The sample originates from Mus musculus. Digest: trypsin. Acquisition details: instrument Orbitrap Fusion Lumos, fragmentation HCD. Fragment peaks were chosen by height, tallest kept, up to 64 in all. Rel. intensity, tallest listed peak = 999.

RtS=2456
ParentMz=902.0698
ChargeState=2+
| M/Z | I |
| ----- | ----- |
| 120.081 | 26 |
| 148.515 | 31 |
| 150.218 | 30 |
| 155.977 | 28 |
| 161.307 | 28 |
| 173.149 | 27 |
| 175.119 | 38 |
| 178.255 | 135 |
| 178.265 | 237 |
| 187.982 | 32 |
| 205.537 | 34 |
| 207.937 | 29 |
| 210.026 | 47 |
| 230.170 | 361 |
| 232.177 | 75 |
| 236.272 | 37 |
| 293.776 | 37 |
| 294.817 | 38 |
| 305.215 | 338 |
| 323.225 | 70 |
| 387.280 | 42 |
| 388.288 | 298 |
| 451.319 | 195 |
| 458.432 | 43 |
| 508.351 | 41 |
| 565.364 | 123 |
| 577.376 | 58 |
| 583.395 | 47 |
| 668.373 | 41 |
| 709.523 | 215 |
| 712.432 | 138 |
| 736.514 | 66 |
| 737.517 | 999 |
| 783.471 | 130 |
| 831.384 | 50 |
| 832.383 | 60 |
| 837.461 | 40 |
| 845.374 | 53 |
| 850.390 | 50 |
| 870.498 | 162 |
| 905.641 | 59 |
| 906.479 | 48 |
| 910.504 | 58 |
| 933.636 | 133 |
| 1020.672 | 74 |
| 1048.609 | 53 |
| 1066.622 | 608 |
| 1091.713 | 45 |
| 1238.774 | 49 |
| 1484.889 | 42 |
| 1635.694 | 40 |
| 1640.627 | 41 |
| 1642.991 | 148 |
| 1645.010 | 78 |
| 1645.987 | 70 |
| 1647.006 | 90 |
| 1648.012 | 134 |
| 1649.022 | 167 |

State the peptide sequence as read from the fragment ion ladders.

The uncharged mass of the precursor at m/z 902.0698 (2+) is 1802.125 Da.

The y ladder begins at 19.018 (water plus a proton) and is read from the C-terminus:
y1 451.319: +432.301 = K(+304.21)
y2 565.364: +114.045 = N
y3 712.432: +147.068 = F
y4 783.471: +71.039 = A
y5 870.498: +87.027 = S
y7 1066.622: +196.124 = a gap, perhaps P + V
What is left from the last y ion to MH+: 736.51 = K(+304.21) with the terminal +304.21

b ladder as read from the N-terminus, with a proton (1.007) as the base:
b1 737.517: +736.510 = K(+304.21) with the terminal +304.21
b3 933.636: +196.119 = a gap, perhaps P + V
b4 1020.672: +87.036 = S
b5 1091.713: +71.041 = A
b6 1238.774: +147.061 = F
Delta mass, final b ion to full peptide (MH+ minus water): 546.35 = a gap, perhaps K(+304.21) + N

Combined: (+304.21)-K(+304.21)(196.119 Da)SAFNK(+304.21). These steps give only the mass of each gap.

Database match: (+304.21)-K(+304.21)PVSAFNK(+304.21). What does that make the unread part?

Gap 196.119 -> PV (196.121)
The peptide's calculated mass is 1802.124 Da.

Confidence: very high, 99%
Fragment annotation: imm. F at 120.081; intact tag at 305.215; y1+ at 451.319; y2+ at 565.364; a1+ at 709.523; y3+ at 712.432; b1+ at 737.517; y4+ at 783.471; y5+ at 870.498; a3+ at 905.641; b3+ at 933.636; b4+ at 1020.672; y7-H2O+ at 1048.609; y7+ at 1066.622; b5+ at 1091.713; b6+ at 1238.774